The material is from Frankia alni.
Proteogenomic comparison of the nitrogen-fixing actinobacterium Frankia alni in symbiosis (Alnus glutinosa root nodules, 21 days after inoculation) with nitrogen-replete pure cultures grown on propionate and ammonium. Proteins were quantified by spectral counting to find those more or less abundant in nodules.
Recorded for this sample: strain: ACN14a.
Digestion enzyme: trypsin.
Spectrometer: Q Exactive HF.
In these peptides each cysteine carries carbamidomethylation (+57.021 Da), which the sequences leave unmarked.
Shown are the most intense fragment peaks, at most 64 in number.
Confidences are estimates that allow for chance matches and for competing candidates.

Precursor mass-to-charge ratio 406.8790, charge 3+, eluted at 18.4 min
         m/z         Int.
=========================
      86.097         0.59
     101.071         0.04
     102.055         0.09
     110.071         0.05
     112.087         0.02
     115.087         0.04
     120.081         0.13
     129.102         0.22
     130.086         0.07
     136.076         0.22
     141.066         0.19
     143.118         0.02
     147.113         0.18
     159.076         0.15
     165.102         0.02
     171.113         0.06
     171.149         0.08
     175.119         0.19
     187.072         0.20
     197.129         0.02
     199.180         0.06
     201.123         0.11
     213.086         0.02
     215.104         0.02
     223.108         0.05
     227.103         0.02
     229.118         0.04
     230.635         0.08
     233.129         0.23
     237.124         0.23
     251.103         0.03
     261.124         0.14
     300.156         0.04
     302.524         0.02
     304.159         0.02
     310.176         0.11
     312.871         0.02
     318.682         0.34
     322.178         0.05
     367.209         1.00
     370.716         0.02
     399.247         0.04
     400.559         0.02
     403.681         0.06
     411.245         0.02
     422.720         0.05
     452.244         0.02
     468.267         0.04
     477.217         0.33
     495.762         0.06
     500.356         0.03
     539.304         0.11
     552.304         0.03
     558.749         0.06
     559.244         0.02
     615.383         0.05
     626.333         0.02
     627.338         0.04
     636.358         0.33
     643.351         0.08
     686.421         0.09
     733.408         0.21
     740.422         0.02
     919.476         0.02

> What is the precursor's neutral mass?
1217.615 Da; that is (m/z − 1.00728) times 3.

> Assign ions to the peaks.
86.097 immonium L/I, 102.055 immonium E, 110.071 immonium H, 112.087 immonium R-NH3, 143.118 int(LG-CO), 159.076 a2+, 171.113 int(LG), 175.119 y1+, 187.072 b2+, 201.123 int(DL-CO), 227.103 int(EP), 229.118 int(DL), 300.156 b3+, 318.682 y6++, 367.209 y7++, 411.245 y3+, 422.720 y8-H2O++, 468.267 y4+, 539.304 y5+, 636.358 y6+, 733.408 y7+, 919.476 y9+

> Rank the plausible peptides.
ADLGEPPAGHVR, 0.99

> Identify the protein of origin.
Anti-sigma factor (Partial match) (rshA, Q0RD57), residues 150 to 161.

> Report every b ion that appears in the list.
b2 and b3.

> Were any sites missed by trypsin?
No missed sites.

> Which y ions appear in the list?
y1, y3, y4, y5, y6, y7 and y9.